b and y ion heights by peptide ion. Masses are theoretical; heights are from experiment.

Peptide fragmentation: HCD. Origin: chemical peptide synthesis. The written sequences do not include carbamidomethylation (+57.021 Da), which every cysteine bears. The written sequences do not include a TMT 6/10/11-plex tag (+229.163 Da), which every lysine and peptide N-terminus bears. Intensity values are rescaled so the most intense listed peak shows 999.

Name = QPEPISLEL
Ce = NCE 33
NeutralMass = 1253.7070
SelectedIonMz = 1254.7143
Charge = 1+
mass	Abundance	assignment
261.145	20	y(2)
358.229	999	b(1)
455.282	80	b(2)
584.324	719	b(3)
671.397	270	y(6)
681.377	60	b(4)
794.461	270	b(5)
881.493	230	b(6)
897.493	250	y(8)
994.577	140	b(7)
1123.620	190	b(8)

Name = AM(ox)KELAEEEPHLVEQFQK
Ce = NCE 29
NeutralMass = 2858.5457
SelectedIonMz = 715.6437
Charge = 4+
mass	Abundance	assignment
252.671	10	y(2)^2
301.207	20	b(1)
326.205	10	y(3)^2
376.276	250	y(1)
390.234	10	y(4)^2
454.756	20	y(5)^2
467.775	50	b(4)^2
504.334	330	y(2)
524.317	70	b(5)^2
559.836	100	b(6)^2
560.832	20	y(7)^2
580.639	759	b(11)^3
581.303	200	y(12)^3
618.334	330	b(12)^3
624.357	140	b(7)^2
629.361	30	y(8)^2
651.403	370	y(3)
677.888	190	y(9)^2
688.878	260	b(8)^2
694.371	230	b(14)^3
737.057	160	b(15)^3
753.400	999	b(9)^2
779.461	310	y(4)
786.080	40	b(16)^3
801.926	210	b(10)^2
870.456	150	b(11)^2
871.452	40	y(12)^2
908.504	579	y(5)
926.998	30	b(12)^2
976.532	30	b(13)^2
1007.572	440	y(6)
1028.033	10	y(15)^2
1041.053	20	b(14)^2
1120.656	160	y(7)
1257.715	20	y(8)
1505.792	10	b(9)

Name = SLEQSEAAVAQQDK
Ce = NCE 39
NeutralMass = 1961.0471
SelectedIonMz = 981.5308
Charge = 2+
mass	Abundance	assignment
317.202	539	b(1)
376.276	999	y(1)
430.286	280	b(2)
491.303	180	y(2)
559.329	400	b(3)
619.361	160	y(3)
687.387	190	b(4)
747.420	130	y(4)
774.419	110	b(5)
818.457	210	y(5)
903.462	210	b(6)
917.525	80	y(6)
974.499	200	b(7)
988.562	60	y(7)
1045.536	200	b(8)
1059.600	50	y(8)
1144.605	90	b(9)
1188.642	20	y(9)
1215.642	40	b(10)
1275.674	30	y(10)

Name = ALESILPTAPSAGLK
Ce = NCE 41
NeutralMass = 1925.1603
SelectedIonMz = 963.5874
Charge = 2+
mass	Abundance	assignment
301.207	430	b(1)
376.276	360	y(1)
414.291	270	b(2)
489.360	90	y(2)
543.334	549	b(3)
546.381	230	y(3)
617.418	140	y(4)
630.366	999	b(4)
704.450	70	y(5)
743.450	470	b(5)
801.503	509	y(6)
856.534	290	b(6)
872.540	120	y(7)
953.587	10	b(7)
973.588	50	y(8)
1054.635	30	b(8)
1070.641	250	y(9)
1125.672	10	b(9)
1183.725	40	y(10)